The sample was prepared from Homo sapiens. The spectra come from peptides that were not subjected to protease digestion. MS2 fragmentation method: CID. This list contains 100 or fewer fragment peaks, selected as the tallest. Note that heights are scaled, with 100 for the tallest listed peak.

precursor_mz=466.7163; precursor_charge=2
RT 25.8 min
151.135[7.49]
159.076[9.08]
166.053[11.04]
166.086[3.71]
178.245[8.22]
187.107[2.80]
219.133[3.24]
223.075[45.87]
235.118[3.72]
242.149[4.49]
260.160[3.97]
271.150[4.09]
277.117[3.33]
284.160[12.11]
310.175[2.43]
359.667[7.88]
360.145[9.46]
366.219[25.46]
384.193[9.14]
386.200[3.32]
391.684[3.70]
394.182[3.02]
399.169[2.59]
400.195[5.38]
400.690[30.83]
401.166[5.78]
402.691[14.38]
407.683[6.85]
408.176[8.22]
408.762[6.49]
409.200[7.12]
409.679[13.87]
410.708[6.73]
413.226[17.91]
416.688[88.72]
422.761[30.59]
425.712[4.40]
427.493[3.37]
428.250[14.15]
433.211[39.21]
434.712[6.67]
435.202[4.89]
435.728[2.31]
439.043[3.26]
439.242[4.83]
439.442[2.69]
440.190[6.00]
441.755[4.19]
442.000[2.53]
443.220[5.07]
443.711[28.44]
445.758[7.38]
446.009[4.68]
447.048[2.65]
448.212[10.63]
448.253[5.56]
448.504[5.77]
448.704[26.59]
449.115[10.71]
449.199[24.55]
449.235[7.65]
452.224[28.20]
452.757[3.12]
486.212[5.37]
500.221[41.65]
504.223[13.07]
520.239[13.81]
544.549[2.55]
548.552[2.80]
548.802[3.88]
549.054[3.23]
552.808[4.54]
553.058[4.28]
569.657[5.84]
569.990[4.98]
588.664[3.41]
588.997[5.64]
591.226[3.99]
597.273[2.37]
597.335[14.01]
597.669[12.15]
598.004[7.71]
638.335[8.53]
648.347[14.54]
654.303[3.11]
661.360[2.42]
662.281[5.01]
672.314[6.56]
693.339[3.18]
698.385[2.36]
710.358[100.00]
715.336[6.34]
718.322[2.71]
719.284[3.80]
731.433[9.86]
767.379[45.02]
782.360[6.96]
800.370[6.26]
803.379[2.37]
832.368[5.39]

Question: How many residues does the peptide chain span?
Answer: Residue count: 8.

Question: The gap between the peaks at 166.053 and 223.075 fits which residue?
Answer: The gap equals 57.022 and corresponds to glycine (G), which has a residue mass of 57.021.

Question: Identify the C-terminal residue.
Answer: Methionine, symbol M.

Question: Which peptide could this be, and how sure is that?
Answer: NRDNPLGM(ox) [high]

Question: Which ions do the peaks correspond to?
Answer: y(2)-CH4SO at 159.076; y(1) at 166.053; y(2) at 223.075; b(2) at 271.150; b(7)²⁺ at 384.193; y(7)-H2O²⁺ at 400.690; y(4) at 433.211; b(4) at 500.221; b(5) at 597.273; y(6) at 662.281; b(6) at 710.358; b(7) at 767.379; y(7)-H2O at 800.370

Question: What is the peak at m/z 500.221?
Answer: m/z 500.221 is labelled b(4), which refers to the first 4 residues (NRDN), charge 1+.